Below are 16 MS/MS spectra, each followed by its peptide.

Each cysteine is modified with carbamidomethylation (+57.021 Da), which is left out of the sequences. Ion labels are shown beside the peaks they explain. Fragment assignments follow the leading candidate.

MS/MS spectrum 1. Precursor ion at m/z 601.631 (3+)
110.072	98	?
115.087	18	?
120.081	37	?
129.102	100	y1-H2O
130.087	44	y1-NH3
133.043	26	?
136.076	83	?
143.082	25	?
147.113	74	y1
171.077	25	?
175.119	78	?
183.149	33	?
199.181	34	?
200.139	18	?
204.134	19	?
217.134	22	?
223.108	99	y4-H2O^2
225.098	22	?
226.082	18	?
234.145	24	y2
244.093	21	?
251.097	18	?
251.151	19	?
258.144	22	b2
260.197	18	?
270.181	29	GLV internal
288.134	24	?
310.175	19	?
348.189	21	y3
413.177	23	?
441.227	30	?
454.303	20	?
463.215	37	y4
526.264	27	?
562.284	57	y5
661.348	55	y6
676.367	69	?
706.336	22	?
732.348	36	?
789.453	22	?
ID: KEDGVEANEGLVVDNSK [90%]
Explained intensity: 38% | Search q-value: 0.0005 | Residues the ladder does not order: K1-E2, D3-L11

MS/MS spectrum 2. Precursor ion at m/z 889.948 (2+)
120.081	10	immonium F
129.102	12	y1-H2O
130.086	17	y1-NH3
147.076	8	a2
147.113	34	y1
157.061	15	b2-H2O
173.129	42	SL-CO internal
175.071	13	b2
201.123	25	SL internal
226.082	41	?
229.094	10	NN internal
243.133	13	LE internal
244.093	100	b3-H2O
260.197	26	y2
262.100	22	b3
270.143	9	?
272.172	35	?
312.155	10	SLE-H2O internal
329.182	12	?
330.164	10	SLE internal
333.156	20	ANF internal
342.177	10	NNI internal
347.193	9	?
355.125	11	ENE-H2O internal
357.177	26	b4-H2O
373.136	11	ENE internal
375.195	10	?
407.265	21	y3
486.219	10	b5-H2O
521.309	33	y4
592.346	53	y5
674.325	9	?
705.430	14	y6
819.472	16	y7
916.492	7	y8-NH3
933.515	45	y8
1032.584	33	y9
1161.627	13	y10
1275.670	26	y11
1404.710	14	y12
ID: SSSLENEVNNIANFIK [99%]
Explained intensity: 85% | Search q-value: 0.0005 | Residues the ladder does not order: none

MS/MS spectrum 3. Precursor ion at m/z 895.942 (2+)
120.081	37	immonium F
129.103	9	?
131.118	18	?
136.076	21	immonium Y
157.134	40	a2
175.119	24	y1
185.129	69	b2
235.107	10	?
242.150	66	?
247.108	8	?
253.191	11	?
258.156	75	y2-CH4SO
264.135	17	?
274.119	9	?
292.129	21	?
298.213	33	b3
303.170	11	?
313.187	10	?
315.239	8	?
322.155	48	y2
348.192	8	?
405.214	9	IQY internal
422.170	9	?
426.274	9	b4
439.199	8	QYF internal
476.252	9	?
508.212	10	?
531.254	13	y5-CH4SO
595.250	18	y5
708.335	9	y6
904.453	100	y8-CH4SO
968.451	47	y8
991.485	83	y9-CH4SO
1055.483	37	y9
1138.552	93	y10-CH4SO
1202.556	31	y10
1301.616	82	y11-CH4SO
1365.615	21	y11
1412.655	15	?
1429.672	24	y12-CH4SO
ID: ALIQYFSPYLSADM[+15.9949]R [99%]
Explained intensity: 79% | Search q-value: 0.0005 | Residues the ladder does not order: A1-L2, P8-Y9, S11-D13

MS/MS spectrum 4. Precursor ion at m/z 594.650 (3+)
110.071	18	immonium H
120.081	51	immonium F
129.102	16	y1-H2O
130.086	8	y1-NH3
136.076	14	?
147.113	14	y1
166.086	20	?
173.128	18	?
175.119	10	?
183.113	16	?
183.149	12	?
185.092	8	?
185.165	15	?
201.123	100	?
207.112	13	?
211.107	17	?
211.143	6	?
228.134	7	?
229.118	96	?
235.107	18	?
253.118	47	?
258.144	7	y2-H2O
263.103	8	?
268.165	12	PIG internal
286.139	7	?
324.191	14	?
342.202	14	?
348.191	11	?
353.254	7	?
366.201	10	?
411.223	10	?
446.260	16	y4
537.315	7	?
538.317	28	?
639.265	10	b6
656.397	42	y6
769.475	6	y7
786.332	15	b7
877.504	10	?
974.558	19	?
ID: MNHNAAFVQLPIGLEK [90%]
Explained intensity: 28% | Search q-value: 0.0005 | Residues the ladder does not order: M1-A6, V8-Q9, P11-I12, G13-E15

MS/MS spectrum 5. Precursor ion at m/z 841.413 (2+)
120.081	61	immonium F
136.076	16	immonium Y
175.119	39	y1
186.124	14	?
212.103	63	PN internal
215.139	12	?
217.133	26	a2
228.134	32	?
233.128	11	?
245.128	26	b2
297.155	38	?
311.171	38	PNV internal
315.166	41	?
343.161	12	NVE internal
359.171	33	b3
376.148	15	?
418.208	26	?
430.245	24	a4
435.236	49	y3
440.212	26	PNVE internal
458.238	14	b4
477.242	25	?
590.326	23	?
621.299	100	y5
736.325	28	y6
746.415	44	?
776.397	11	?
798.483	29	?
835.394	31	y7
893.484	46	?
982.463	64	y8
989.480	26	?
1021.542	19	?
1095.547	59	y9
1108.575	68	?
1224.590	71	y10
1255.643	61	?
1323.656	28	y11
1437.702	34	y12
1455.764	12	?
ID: FPNVELFVDGEPYR [99%]
Explained intensity: 60% | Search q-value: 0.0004 | Residues the ladder does not order: F1-P2, G10-E11, P12-Y13

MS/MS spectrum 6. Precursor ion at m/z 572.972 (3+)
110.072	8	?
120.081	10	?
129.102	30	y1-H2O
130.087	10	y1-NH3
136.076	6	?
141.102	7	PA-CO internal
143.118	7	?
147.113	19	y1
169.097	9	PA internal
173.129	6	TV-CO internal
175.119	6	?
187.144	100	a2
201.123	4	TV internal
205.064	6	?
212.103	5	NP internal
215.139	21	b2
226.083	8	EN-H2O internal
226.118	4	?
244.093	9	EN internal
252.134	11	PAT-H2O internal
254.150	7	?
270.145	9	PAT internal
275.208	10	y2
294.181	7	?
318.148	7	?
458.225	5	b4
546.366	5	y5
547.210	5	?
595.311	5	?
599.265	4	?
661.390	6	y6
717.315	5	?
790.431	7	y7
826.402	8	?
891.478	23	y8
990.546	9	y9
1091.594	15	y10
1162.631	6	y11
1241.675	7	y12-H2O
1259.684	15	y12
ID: TLENPATVTEDATVKK [99%]
Explained intensity: 79% | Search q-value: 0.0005 | Residues the ladder does not order: T1-L2, E3-N4, A12-V14

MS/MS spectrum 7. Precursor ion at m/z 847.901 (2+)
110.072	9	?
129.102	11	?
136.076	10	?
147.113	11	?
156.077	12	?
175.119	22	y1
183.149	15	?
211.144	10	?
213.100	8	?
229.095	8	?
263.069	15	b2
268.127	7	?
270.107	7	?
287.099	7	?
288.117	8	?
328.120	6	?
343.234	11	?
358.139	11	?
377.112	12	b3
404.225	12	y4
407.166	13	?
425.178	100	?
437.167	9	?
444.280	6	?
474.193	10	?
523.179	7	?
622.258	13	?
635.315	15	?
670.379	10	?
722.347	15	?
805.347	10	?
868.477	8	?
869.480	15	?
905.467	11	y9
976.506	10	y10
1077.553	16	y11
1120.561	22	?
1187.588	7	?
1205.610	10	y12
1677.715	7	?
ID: M[+15.9949]DNLQTASTVVDASAR [99%]
Explained intensity: 20% | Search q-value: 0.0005 | Residues the ladder does not order: M1-D2, S8-D12, A13-A15

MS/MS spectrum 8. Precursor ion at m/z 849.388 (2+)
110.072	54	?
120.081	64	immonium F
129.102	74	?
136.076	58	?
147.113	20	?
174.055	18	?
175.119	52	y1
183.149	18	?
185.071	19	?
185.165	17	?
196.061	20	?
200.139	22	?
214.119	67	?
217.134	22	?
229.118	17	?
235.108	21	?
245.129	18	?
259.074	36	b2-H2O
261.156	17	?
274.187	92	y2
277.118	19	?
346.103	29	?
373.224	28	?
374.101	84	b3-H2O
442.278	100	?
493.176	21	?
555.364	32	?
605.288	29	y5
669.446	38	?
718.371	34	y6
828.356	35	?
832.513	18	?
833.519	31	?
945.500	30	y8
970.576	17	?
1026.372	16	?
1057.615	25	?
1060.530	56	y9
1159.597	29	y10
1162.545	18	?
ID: EM[+15.9949]DFVDNLITDDVR [99%]
Explained intensity: 36% | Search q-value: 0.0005 | Residues the ladder does not order: E1-F4, N7-L8, T10-D12

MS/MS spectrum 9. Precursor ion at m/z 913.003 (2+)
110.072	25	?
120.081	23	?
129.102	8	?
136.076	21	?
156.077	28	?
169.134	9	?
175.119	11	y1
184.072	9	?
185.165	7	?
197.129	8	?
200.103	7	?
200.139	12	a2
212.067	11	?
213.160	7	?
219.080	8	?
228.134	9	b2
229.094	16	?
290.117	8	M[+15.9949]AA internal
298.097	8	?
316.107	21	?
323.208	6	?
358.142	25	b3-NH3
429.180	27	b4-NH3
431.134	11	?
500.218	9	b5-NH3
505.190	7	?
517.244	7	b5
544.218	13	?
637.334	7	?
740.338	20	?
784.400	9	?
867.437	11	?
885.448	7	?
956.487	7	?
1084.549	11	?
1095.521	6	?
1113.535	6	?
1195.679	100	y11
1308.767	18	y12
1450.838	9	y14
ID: QVM[+15.9949]AALPNELVIANVAR [90%]
Explained intensity: 41% | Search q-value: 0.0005 | Residues the ladder does not order: Q1-V2, P7-A16

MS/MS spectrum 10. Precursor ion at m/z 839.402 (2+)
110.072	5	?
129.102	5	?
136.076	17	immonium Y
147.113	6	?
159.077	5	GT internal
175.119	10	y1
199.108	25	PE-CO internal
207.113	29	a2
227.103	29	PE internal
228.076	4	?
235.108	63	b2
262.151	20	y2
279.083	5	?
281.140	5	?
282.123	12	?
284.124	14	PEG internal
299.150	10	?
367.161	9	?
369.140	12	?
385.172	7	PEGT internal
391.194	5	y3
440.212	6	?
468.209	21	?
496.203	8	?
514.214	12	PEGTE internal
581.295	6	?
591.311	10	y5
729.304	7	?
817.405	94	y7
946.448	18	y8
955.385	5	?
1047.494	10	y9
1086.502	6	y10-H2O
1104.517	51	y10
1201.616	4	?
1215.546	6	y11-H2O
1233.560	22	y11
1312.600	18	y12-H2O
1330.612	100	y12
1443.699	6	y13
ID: YALPEGTEPETVESR [99%]
Explained intensity: 82% | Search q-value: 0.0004 | Residues the ladder does not order: Y1-A2, P9-E10, T11-V12

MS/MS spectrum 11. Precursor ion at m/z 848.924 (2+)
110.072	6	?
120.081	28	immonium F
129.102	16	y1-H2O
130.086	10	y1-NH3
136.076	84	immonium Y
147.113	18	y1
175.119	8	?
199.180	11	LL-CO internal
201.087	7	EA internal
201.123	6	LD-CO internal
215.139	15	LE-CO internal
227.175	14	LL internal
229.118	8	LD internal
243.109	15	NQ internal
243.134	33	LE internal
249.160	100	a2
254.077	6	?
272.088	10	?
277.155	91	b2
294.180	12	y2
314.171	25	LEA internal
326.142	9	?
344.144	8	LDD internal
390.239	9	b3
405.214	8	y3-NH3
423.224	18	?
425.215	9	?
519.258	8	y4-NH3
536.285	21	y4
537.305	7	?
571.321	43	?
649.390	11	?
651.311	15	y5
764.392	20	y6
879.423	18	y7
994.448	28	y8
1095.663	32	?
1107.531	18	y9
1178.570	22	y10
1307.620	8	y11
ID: YLLEALDDLDNQFK [99%]
Explained intensity: 81% | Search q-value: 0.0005 | Residues the ladder does not order: Y1-L2, N11-Q12

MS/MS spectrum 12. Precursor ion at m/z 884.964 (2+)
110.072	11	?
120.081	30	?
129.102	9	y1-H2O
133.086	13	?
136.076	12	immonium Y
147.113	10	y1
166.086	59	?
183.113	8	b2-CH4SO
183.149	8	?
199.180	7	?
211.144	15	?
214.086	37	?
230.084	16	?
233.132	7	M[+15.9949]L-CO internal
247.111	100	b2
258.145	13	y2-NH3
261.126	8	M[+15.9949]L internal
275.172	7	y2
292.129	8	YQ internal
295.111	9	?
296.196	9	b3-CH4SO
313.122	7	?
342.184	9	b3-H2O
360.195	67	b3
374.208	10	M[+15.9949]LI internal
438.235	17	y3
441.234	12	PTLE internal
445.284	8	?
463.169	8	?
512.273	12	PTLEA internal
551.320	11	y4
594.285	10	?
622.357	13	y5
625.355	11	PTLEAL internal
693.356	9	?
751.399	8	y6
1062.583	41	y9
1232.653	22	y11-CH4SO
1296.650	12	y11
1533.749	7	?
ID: VM[+15.9949]LISM[+15.9949]PTLEALYQK [99%]
Explained intensity: 63% | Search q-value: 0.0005 | Residues the ladder does not order: V1-M2, S5-M6, P7-L9

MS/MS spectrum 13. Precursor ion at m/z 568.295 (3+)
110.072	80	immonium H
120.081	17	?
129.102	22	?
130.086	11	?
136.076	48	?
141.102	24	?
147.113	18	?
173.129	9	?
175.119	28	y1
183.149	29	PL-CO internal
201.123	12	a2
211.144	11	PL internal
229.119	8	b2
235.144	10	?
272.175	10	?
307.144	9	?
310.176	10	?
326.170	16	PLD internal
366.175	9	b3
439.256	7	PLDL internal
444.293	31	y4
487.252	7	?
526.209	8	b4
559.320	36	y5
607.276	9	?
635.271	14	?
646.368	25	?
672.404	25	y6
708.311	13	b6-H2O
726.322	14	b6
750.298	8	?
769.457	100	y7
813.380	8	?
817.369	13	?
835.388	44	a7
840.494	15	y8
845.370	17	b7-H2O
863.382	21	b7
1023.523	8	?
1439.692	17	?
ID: LDHCLSHAPLDLVGR [99%]
Explained intensity: 64% | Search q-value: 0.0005 | Taxon: Spodoptera frugiperda | Residues the ladder does not order: L1-D2, L5-S6, L12-G14

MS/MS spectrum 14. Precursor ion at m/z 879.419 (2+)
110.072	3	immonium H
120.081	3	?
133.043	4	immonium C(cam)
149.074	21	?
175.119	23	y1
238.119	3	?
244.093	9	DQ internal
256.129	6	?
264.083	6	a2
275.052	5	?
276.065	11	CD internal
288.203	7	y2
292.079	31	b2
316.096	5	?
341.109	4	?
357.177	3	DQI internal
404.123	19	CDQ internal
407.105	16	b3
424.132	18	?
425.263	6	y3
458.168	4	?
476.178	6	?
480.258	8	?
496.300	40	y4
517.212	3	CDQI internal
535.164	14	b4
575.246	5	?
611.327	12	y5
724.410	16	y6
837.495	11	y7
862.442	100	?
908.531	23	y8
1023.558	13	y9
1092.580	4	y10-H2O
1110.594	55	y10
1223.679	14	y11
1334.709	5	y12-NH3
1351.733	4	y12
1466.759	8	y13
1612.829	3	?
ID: MCDQISDAILDAHLR [99%]
Explained intensity: 65% | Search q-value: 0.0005 | Residues the ladder does not order: M1-C2

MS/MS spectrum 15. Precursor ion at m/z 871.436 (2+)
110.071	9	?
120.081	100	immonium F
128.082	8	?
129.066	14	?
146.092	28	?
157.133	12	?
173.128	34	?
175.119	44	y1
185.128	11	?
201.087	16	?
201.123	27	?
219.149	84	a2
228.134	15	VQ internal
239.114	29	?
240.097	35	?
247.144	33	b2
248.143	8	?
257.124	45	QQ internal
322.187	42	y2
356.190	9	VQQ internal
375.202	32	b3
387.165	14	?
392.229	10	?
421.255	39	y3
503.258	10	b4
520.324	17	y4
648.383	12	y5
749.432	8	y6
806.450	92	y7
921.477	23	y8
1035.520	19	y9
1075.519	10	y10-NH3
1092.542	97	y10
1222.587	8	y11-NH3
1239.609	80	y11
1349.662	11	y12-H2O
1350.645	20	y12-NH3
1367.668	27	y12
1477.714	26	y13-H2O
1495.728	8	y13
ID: FVQQFGNDGTQVVFR [99%]
Explained intensity: 78% | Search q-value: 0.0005 | Residues the ladder does not order: F1-V2

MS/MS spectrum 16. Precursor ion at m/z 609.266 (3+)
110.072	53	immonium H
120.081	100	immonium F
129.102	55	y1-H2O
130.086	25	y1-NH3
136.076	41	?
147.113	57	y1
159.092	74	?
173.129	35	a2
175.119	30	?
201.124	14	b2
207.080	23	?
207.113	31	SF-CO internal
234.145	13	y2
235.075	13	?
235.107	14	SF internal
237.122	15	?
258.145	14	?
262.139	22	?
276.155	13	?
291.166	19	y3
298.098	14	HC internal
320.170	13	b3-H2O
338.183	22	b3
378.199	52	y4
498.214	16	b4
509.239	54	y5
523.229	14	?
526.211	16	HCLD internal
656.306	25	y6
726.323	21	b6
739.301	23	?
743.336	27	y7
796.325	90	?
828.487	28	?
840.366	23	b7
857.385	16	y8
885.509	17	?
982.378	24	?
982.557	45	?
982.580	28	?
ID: SIHCLDNENSFMSGSK [99%]
Explained intensity: 58% | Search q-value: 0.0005 | Residues the ladder does not order: S1-I2, L5-D6

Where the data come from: Species in the dataset: Spodoptera frugiperda and Trichoplusia ni. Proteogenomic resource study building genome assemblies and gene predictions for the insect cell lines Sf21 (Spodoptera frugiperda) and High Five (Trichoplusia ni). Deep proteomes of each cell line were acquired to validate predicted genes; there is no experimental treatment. Enzyme used for proteolysis: trypsin. Peaks come from MaxQuant's processed lists, in which most multiply charged fragments are given as 1+.